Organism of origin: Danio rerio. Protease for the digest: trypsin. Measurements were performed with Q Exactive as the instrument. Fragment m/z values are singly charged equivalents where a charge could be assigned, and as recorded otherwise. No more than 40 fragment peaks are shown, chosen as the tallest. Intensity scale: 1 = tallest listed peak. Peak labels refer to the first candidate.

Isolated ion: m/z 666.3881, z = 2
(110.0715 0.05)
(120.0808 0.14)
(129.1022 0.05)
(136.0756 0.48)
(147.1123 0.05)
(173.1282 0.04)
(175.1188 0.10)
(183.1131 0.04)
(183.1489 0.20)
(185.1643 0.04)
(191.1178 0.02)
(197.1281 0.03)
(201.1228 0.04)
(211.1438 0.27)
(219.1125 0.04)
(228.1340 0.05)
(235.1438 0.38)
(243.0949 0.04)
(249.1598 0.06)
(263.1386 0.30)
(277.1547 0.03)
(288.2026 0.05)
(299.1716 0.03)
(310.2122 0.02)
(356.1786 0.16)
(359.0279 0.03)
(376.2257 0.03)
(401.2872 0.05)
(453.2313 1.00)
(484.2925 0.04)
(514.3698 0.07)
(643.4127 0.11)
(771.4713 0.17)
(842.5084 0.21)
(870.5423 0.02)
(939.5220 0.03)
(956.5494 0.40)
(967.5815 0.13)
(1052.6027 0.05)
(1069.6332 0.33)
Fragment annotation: 136.0756 = immonium Y, 175.1188 = y1, 228.1340 = int LN, 235.1438 = a2, 249.1598 = int YL-CO, 263.1386 = b2, 277.1547 = int YL, 288.2026 = y2, 299.1716 = int LNA, 376.2257 = b3, 401.2872 = y3, 514.3698 = y4, 643.4127 = y5, 771.4713 = y6, 842.5084 = y7, 939.5220 = y8-NH3, 956.5494 = y8, 1052.6027 = y9-NH3, 1069.6332 = y9
Leading candidate: VYLNAQELILR, probability 99%
Explained intensity: 54%
Bonds covered: 9 of 10
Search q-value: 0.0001
Species: Danio rerio
Order not fixed by the main ion series: V1-Y2